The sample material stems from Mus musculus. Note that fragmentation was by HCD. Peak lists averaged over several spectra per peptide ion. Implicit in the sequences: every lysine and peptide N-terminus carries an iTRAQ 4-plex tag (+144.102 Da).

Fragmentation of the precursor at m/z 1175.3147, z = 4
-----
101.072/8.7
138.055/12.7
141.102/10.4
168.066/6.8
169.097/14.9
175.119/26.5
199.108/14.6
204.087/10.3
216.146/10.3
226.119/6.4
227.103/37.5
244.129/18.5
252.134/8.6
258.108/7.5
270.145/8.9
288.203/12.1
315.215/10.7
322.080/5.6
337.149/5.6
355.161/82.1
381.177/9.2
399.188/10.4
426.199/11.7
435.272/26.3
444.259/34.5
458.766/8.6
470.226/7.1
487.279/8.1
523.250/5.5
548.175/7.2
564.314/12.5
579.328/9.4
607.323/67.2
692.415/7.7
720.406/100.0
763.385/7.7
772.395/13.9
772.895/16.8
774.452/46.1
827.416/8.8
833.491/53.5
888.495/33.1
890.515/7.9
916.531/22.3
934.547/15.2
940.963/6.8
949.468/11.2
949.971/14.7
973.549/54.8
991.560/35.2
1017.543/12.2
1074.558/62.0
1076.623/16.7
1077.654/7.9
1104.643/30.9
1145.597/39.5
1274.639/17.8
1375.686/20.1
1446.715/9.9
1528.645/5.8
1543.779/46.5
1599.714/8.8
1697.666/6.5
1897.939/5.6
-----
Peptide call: AVEYLLTGIPGS[Phospho]PEPEHGSVQESQAPEQPATEAGENPLEFLR
Est. probability: 75%
Alternative assignments: AVEYLLTGIPGSPEPEHGS[Phospho]VQESQAPEQPATEAGENPLEFLR [10%]; AVEYLLTGIPGSPEPEHGSVQES[Phospho]QAPEQPATEAGENPLEFLR [10%]
Fragment ions under the best match: 720.41 = b5, 355.16 = internal-PEQ, 607.32 = b4, 1074.56 = y9, 973.55 = b8-H2O, 833.49 = b6, 1543.78 = y14, 774.45 = y6, 1145.60 = y10, 227.10 = internal-PE, 991.56 = b8, 444.26 = b3, 888.50 = y7, 1104.64 = b9, 175.12 = y1, 435.27 = y3, 916.53 = b7-H2O, 1375.69 = y12, 244.13 = internal-GSV, 1274.64 = y11, 772.90 = y14 2+ 13C, 934.55 = b7, 169.10 = internal-AP, 949.97 = y17 2+ 13C, 199.11 = internal-PE-CO, 772.40 = y14 2+, 564.31 = y4, 1017.54 = y8, 288.20 = y2, 426.20 = internal-QAPE, 949.47 = y17 2+, 315.22 = b2, 141.10 = internal-AP-CO, 399.19 = internal-PATE, 216.15 = b1, 1446.72 = y13, 579.33 = a4, 270.15 = internal-PAT, 827.42 = y15-H2O 2+, 101.07 = imm Q, 252.13 = internal-PAT-H2O, 763.39 = y14-H2O 2+, 692.42 = a5, 258.11 = internal-QE, 548.18 = internal-PGS[Phospho]PE, 470.23 = internal-PATEA, 940.96 = y17-NH3 2+, 226.12 = internal-QP, 1897.94 = y17, 322.08 = internal-PGS[Phospho], 337.15 = internal-PEQ-H2O, 523.25 = internal-PEQPA